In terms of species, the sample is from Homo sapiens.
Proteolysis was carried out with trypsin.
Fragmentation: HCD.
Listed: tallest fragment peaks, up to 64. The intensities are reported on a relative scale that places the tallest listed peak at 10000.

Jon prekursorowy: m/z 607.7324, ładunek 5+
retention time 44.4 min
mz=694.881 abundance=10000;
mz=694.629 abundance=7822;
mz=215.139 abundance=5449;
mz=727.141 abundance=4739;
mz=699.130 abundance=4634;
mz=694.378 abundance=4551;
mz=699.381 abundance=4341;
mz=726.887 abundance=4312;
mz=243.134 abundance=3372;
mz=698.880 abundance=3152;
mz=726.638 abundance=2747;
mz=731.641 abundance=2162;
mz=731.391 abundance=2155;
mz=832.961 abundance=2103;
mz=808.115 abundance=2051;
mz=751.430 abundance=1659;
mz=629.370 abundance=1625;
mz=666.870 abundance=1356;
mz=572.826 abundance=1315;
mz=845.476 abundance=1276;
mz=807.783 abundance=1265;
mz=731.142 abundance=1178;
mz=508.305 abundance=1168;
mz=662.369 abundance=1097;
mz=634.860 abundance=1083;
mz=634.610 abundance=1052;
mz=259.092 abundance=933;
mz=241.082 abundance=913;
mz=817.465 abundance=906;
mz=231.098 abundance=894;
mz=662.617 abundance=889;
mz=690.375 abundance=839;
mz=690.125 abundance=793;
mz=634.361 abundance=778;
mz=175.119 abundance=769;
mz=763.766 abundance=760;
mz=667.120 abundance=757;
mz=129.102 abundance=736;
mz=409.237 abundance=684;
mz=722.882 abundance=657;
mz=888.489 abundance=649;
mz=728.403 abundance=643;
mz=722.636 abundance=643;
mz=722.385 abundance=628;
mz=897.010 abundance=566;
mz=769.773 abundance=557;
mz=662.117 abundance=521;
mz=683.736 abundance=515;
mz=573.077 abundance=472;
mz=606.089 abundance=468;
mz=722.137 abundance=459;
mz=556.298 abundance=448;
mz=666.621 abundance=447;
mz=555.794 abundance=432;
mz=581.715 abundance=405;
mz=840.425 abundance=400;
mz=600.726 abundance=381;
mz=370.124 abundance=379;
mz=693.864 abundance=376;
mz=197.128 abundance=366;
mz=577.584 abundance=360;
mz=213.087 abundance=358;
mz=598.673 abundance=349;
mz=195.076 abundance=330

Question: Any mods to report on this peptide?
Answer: Negative.

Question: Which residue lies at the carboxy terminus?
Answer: Arginine, R.

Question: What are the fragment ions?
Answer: 175.119: y1, 215.139: a2, 243.134: b2, 508.305: y8++, 572.826: y9++, 629.370: y10++, 683.736: y16+++, 694.881: y11++, 751.430: y12++, 807.783: y19+++, 808.115: y19+++ isotope, 832.961: y13++, 845.476: y20+++, 888.489: y21+++, 897.010: y14++

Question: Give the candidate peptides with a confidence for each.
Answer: LEEELDQEKKKYIMLEIKLRNSER [0.99]

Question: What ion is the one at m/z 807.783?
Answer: Peak at m/z 807.783, assigned y19+++: the last 19 residues (DQEKKKYIMLEIKLRNSER), charge 3+.

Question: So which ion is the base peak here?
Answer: The signal at m/z 694.881 is annotated y11++: the last 11 residues (MLEIKLRNSER), charge 2+.